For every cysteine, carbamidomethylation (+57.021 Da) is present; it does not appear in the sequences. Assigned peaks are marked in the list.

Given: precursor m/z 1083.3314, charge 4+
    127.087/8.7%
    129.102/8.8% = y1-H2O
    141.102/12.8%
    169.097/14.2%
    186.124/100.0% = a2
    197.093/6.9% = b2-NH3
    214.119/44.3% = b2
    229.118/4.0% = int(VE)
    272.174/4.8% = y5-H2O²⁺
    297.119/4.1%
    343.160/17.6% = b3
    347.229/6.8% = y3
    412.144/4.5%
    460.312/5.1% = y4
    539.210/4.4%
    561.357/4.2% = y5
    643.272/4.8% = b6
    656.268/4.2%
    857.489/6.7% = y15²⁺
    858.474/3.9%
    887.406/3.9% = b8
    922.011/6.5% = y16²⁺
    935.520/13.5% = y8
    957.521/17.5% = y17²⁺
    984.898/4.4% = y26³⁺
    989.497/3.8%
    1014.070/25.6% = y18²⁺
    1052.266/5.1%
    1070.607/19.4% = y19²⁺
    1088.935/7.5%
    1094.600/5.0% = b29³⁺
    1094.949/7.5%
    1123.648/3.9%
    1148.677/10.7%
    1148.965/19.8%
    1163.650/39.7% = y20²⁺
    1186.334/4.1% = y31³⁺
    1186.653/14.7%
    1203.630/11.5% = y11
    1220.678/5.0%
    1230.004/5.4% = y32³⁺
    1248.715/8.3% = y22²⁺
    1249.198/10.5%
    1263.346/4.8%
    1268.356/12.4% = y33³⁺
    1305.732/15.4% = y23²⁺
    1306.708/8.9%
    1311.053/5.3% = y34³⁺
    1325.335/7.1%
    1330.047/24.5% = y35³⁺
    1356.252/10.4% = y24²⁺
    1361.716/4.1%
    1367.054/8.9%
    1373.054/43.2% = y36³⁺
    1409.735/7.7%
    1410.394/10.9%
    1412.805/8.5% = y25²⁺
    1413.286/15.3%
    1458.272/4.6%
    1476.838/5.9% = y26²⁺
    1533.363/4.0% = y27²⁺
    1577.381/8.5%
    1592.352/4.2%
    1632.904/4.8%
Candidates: {"NVEGQDMLYQSLKLTNGIWILAELRIQPGNPNYTLSLK": 0.99}
Modifications: none | Monoisotopic mass: 4329.2831 Da | Precursor error: +3.1 ppm | Backbone bonds with an ion: 25 of 37 | Protein match: AP-2 complex subunit beta (AP2B1, P63010) | Position in protein: 880-917 | Species: Homo sapiens

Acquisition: Derived from Homo sapiens. Proteolytic enzyme: trypsin. The data were collected using HCD fragmentation.